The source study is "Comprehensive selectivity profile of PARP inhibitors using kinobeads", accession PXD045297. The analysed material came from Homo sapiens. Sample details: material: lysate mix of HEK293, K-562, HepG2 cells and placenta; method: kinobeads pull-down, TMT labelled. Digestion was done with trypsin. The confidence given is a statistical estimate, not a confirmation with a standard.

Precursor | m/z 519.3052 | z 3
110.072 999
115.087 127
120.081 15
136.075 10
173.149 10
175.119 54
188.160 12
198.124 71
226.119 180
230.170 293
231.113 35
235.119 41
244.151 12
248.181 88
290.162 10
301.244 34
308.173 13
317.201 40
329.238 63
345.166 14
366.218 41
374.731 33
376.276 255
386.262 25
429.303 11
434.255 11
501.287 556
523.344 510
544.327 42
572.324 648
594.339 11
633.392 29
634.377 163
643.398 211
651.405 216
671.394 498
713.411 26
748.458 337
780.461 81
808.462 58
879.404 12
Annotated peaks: 110.072 is imm. H | 120.081 is imm. F | 198.124 is internal-PQ-CO | 226.119 is internal-PQ | 230.170 is intact tag | 235.119 is internal-HP | 301.244 is a(1) | 308.173 is internal-AVH | 329.238 is b(1) | 366.218 is y(4)-NH3^2 | 374.731 is y(4)^2 | 376.276 is y(1) | 386.262 is b(2) | 501.287 is b(3) | 523.344 is y(2) | 544.327 is a(4) | 572.324 is b(4) | 633.392 is y(3)-H2O | 634.377 is y(3)-NH3 | 643.398 is a(5) | 651.405 is y(3) | 671.394 is b(5) | 748.458 is y(4)
Candidates: {"[TMT6plex]-VGDAVHPQFK[TMT6plex]": "99%"}
Modifications: a TMT 6/10/11-plex tag on the N-terminus and a TMT 6/10/11-plex tag on K10; Calculated mass: 1554.8924 Da; Cleavages seen: 9 of 9; From protein: Isochorismatase domain-containing protein 2 (ISOC2, Q96AB3); Position in protein: 169-178; Precursor neutral mass: 1554.894 Da; Order not shown by the fragments: none